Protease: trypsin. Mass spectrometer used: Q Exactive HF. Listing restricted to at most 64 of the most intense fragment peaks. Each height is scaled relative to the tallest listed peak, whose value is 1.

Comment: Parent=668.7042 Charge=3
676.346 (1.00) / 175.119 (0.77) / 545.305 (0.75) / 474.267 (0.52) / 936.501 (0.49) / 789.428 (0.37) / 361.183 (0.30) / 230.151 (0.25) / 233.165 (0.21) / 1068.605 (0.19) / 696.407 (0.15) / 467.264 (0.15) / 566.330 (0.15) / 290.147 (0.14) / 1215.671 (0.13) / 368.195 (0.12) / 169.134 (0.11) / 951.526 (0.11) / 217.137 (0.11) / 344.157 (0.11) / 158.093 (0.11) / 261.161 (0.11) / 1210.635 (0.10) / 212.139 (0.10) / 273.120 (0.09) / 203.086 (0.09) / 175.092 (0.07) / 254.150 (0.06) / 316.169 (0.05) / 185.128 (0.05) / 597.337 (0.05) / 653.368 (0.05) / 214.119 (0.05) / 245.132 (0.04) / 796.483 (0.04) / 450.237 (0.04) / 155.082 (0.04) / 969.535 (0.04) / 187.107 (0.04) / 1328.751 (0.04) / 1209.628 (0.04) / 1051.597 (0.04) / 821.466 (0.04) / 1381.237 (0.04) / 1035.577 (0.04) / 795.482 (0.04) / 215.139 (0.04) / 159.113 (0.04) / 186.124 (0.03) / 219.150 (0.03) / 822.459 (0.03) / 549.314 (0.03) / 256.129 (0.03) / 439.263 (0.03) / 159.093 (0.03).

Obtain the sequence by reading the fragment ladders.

A neutral mass of 2003.091 Da follows from the precursor at m/z 668.7042 with charge 3+.

y series (read from the C-terminus; start 19.018, water plus a proton):
y1 175.119: +156.101 = R
y2 290.147: +115.028 = D
y3 361.183: +71.036 = A
y4 474.267: +113.084 = L/I
y5 545.305: +71.038 = A
y6 676.346: +131.041 = M
y7 789.428: +113.082 = L/I
y8 936.501: +147.073 = F
y9 1035.577: +99.076 = V
y11 1209.628: +174.051 = maybe S + S
Whole peptide (MH+) minus the last y ion: 794.47 = a stretch that the mass alone does not identify

b series, N-terminal end first, starting from the mass of a proton (1.007):
b2 230.151: +229.144 = a gap consistent with K + T
b 597.337: +367.186 = a stretch that the mass alone does not identify
b 696.407: +99.070 = V
b 795.482: +99.075 = V
b 969.535: +174.053 = maybe S + S
b 1068.605: +99.070 = V
b 1215.671: +147.066 = F
b 1328.751: +113.080 = L/I

Sequence with mass gaps: [229.144][367.186]VV[174.053]VFLMALADR. L stands for leucine or isoleucine, which have the same mass.

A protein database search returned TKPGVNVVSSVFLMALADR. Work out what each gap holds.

TK accounts for the 229.144 gap (calc. 229.143).
PGVN accounts for the 367.186 gap (calc. 367.186).
SS accounts for the 174.053 gap (calc. 174.064).
Its calculated mass is 2003.087 Da, and the precursor gives 2003.091.

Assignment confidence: confident
Peak assignments: 175.119 -> y1, 290.147 -> y2, 361.183 -> y3, 474.267 -> y4, 545.305 -> y5, 676.346 -> y6, 789.428 -> y7, 936.501 -> y8, 1035.577 -> y9, 1209.628 -> y11, 230.151 -> b2, 597.337 -> b6, 696.407 -> b7, 795.482 -> b8, 969.535 -> b10, 1068.605 -> b11, 1215.671 -> b12, 1328.751 -> b13, 822.459 -> b16(2+), 158.093 -> y1-17, 273.120 -> y2-17, 344.157 -> y3-17, 212.139 -> b2-18, 951.526 -> b10-18, 155.082 -> internal-PG, 159.113 -> internal-VS-28, 185.128 -> internal-AL, 186.124 -> internal-VN-28, 187.107 -> internal-VS, 203.086 -> internal-MA, 214.119 -> internal-VN, 217.137 -> internal-LM-28, 233.165 -> internal-FL-28, 245.132 -> internal-LM, 254.150 -> internal-PGV, 261.161 -> internal-FL, 316.169 -> internal-LMA, 368.195 -> internal-PGVN, 467.264 -> internal-PGVNV, 566.330 -> internal-PGVNVV